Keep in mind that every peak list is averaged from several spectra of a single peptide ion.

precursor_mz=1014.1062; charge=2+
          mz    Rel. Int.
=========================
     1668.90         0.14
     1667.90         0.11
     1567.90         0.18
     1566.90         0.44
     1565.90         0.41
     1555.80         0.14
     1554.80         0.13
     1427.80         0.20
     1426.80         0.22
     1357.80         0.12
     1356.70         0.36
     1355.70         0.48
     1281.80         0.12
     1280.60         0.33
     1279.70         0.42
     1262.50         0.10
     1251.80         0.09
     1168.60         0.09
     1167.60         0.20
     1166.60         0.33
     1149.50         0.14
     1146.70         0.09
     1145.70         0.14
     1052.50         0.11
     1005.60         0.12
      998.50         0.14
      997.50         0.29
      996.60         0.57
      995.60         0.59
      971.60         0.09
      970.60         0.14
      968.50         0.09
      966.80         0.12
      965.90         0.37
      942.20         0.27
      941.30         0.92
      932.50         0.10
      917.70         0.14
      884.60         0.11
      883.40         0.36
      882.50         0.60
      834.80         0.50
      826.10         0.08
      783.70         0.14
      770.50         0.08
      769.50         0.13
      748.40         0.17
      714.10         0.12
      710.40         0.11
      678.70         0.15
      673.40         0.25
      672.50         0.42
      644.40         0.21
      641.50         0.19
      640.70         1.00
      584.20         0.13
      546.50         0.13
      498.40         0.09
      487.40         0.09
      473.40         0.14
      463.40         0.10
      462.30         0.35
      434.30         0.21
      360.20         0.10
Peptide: PPGPIPLPIIGNIFQLNVK
Confidence: firm, 99%
Next best: none
Chemical formula: C98H159N23O23
Cleavages seen: 12 of 18
Residues the ladder does not order: P2-I5, P6-L7, N17-K19
Fragment annotation: 360.20 = y3; 434.30 = a5; 462.30 = b5; 463.40 = b5 13C; 473.40 = y4; 584.20 = y5-17; 644.40 = a7; 672.50 = b7; 748.40 = y6; 769.50 = b8; 770.50 = b8 13C; 783.70 = y14^2; 882.50 = b9; 883.40 = b9 13C; 965.90 = y18^2; 995.60 = b10; 1052.50 = b11; 1145.70 = y10; 1146.70 = y10 13C; 1166.60 = b12; 1167.60 = b12 13C; 1279.70 = b13; 1280.60 = b13 13C; 1355.70 = y12; 1356.70 = y12 13C; 1426.80 = b14; 1427.80 = b14 13C; 1554.80 = b15; 1555.80 = b15 13C; 1565.90 = y14; 1566.90 = y14 13C; 1667.90 = b16; 1668.90 = b16 13C

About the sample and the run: This one is from Rattus norvegicus. Which fragmentation method? CID. Expect fragment mass errors of up to 0.5 m/z.